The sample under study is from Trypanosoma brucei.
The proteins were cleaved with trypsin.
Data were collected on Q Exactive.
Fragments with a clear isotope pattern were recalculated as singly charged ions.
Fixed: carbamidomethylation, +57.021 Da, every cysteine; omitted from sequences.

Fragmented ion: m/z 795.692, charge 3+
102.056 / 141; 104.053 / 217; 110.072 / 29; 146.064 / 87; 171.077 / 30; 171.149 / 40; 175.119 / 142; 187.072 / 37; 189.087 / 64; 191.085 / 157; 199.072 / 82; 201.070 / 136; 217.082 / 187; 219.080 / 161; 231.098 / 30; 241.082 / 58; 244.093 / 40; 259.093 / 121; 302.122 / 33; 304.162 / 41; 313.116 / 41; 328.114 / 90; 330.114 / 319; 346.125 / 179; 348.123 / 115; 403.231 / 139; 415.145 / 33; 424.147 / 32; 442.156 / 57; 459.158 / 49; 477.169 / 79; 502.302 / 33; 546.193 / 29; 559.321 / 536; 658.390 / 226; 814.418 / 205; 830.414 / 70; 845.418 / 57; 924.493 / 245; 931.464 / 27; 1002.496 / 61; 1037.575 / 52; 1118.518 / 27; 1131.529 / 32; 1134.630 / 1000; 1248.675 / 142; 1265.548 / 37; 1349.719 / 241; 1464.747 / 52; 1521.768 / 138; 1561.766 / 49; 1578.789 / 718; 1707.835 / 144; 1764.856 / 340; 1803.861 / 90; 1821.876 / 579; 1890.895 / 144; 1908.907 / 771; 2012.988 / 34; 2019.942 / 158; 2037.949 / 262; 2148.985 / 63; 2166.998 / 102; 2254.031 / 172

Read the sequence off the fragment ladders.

The 3+ precursor at m/z 795.692 corresponds to a neutral mass of 2384.054 Da.

Beginning at water plus a proton (19.018), read the y ions from the C-terminus:
y1 175.119: +156.101 = R
y2 304.162: +129.043 = E
y3 403.231: +99.069 = V
y4 502.302: +99.071 = V
y5 559.321: +57.019 = G
y6 658.390: +99.069 = V
y8 924.493: +266.103 = a gap that may be E + H (this step gives no order)
y9 1037.575: +113.082 = L/I
y10 1134.630: +97.055 = P
y11 1248.675: +114.045 = N
y12 1349.719: +101.044 = T
y13 1464.747: +115.028 = D
y14 1521.768: +57.021 = G
y15 1578.789: +57.021 = G
y16 1707.835: +129.046 = E
y17 1764.856: +57.021 = G
y18 1821.876: +57.020 = G
y19 1908.907: +87.031 = S
y20 2037.949: +129.042 = E
y21 2166.998: +129.049 = E
y22 2254.031: +87.033 = S
Taking the last y ion from MH+ leaves 131.03 = M

b series, reading in from the N-terminus, initial value a proton (1.007):
b2 219.080: +218.073 = a gap that may be A + M(+15.99), or M + S (this step gives no order)
b3 348.123: +129.043 = E
b4 477.169: +129.046 = E

Partial sequence: MSEESGGEGGDTNPL[266.103 Da]VGVVER. I and L are not distinguished.

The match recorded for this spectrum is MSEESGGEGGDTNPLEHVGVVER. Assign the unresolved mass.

266.103 Da is EH, whose residues add up to 266.102.
Its calculated mass is 2384.055 Da, and the precursor gives 2384.054.

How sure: firm
Marked peaks: {"y10": 1134.630, "y19": 1908.907, "y15": 1578.789, "y18": 1821.876, "y5": 559.321, "y17": 1764.856, "b3-H2O": 330.114, "y20": 2037.949, "y8": 924.493, "y12": 1349.719, "y6": 658.390, "imm. M": 104.053, "int. SE": 217.082, "int. SEE": 346.125, "y22": 2254.031, "b2": 219.080, "y20-H2O": 2019.942, "a2": 191.085, "y19-H2O": 1890.895, "y16": 1707.835, "y1": 175.119, "y11": 1248.675, "imm. E": 102.056, "y3": 403.231, "y14": 1521.768, "b2-H2O": 201.070, "int. EE": 259.093, "b3": 348.123, "y21": 2166.998, "int. SEE-H2O": 328.114, "y18-H2O": 1803.861, "int. SE-H2O": 199.072, "b4": 477.169, "int. SE-CO": 189.087, "y21-H2O": 2148.985, "int. EE-H2O": 241.082, "y16-H2O^2": 845.418, "y9": 1037.575, "y13": 1464.747, "b4-H2O": 459.158, "y15-NH3": 1561.766, "y2": 304.162, "int. GGE": 244.093, "int. GE": 187.072, "y4": 502.302, "int. EE-CO": 231.098, "imm. H": 110.072, "y22-H2O^2": 1118.518}